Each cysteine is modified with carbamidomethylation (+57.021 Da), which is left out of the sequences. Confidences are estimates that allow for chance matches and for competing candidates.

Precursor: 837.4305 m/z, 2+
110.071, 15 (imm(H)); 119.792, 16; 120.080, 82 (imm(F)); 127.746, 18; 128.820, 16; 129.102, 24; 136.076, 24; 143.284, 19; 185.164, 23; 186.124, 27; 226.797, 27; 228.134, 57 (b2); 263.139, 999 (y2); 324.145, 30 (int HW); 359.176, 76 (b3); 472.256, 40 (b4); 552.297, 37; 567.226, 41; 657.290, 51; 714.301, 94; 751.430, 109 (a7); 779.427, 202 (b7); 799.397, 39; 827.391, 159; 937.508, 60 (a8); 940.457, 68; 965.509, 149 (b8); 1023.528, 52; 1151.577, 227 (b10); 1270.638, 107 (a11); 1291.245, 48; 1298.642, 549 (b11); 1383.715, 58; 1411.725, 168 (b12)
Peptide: LNMIIGHWGEFIPF
Probability: 0.99
Calculated monoisotopic mass: 1672.8436 Da; Error: +1.7 ppm; Intensity explained: 77%; Backbone bonds with an ion: 8 of 13; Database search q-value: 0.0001; Peptide ends: one end was not made by the enzyme

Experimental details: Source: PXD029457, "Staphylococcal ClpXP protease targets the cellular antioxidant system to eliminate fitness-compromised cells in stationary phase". The sample under study is from Staphylococcus aureus. The study asks how Staphylococcus aureus maintains population fitness in stationary phase after growth with excess glucose, proposing that acetate-induced protein damage triggers ClpXP-dependent cell death by degrading antioxidant capacity. Proteomes of a clpP mutant and wild type were compared in stationary phase, with three biological replicates per group. The protease here was trypsin. Analysis was carried out on Orbitrap Fusion Lumos.